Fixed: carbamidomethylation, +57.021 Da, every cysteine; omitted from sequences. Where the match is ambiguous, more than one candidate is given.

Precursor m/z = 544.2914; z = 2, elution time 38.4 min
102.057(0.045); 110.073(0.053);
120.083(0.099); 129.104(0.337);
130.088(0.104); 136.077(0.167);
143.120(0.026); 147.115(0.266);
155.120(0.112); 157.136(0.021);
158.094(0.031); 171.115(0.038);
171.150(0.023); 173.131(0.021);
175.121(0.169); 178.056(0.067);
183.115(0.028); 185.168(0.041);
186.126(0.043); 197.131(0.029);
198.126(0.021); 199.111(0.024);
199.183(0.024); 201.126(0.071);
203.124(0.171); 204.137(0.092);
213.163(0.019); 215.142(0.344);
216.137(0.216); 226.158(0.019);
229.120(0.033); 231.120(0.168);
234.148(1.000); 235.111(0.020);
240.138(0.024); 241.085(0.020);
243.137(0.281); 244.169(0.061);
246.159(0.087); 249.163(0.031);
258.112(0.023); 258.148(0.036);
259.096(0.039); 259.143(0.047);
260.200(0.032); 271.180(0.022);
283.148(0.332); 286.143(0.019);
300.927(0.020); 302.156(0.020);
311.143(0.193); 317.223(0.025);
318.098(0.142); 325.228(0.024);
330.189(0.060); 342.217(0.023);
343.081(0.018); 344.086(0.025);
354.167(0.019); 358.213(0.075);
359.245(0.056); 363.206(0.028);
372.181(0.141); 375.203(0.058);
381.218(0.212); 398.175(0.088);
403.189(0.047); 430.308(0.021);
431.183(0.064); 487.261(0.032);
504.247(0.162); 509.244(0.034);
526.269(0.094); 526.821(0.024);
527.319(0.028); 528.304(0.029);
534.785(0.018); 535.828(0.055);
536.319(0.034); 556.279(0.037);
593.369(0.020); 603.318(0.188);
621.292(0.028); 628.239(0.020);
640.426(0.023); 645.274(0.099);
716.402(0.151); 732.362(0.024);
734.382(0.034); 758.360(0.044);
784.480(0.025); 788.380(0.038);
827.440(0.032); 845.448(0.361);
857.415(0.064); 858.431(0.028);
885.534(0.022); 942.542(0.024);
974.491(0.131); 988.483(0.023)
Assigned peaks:
845.448 y7
215.142 a2
243.137 b2
603.318 y5
175.121 y1
504.247 y4
716.402 y6
372.181 b3
974.491 y8
246.159 y2
375.203 y3
102.057 Imm-E
827.440 y7-18
158.094 y1-17
354.167 b3-18
Peptide call: IEELVEEAR, 0.99
Molecular formula: C46H78N12O18; Calculated mass: 1086.5557 Da; Precursor error: +11.5 ppm; Explained intensity: 27%; Bonds covered: 8 of 8; Measured neutral mass: 1086.568 Da; Residues whose order the peaks leave open: none

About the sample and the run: Conditions of this sample: material: bacterial cells; medium: meat simulation medium; time: exponential growth phase. Cleaved with trypsin. Which instrument and fragmentation? Q Exactive HF-X and HCD.